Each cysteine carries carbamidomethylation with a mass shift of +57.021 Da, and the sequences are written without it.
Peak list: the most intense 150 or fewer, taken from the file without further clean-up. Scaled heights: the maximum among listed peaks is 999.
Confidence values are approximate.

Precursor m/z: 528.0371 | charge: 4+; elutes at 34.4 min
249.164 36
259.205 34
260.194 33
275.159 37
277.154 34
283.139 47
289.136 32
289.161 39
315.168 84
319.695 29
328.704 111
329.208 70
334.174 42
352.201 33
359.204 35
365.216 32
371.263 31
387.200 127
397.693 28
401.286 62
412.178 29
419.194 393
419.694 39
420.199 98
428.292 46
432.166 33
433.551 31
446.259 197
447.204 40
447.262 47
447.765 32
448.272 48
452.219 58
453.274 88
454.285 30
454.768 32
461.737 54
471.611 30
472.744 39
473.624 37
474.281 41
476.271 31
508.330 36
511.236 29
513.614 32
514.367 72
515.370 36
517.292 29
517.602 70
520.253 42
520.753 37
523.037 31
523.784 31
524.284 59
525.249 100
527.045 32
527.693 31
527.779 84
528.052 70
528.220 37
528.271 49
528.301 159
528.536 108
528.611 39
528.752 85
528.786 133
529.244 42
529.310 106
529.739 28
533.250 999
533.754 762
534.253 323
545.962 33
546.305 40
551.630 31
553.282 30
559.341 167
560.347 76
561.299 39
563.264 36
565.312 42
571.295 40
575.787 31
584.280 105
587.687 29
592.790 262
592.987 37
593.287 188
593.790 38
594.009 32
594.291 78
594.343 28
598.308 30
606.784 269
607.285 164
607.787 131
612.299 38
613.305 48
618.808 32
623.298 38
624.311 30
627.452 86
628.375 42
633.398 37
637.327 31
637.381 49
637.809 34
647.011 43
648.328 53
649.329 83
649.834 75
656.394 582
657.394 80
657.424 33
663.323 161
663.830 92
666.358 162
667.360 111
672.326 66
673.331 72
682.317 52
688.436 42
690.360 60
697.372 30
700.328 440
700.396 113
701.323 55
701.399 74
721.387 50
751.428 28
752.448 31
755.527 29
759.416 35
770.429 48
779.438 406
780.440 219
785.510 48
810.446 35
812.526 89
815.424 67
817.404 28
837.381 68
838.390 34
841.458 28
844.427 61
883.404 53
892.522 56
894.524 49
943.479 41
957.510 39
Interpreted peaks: y_4 at 446.26 | y_5 +L at 559.34 | y_6 +P at 656.39 | y_6++ at 328.70 | b_3 +RTE at 387.20 | b_6 +PSE at 700.33 | b_7 +H at 837.38 | b_7++ at 419.19 | b_9++ +LD at 533.25 | b_10++ +F at 606.78 | b_11++ +I at 663.32 | b_13+++ +KP at 517.60 | b_15+++ +LL at 592.99 | y_3-H2O at 315.17 | y_6-H2O++ at 319.70 | b_6-H2O at 682.32 | a_3 at 359.20 | a_6 at 672.33 | precursor-NH3++++ at 523.78 | y_6++ isotope at 329.21 | b_7++ isotope at 419.69 | y_4 isotope at 447.26 | b_9++ isotope at 533.75 | b_9++ 2nd isotope at 534.25 | y_5 isotope at 560.35 | b_10++ isotope at 607.29 | b_10++ 2nd isotope at 607.79 | y_6 isotope at 657.39 | b_11++ isotope at 663.83 | b_7 isotope at 838.39
Best candidate: RTEPSEHLDFIKPLLEGK (99%)
Molecular formula: C95H153N25O29
Monoisotopic mass: 2108.1266 Da
Precursor mass error: -3.5 ppm
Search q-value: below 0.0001

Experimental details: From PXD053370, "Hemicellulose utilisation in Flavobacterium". The analysed material came from Flavobacterium sp. F52. Recorded for this sample: strain: DSM2064 (UW101); material: whole cells; medium: minimal A medium with xyloglucan. Cleavage enzyme: trypsin. Acquired on Orbitrap Fusion.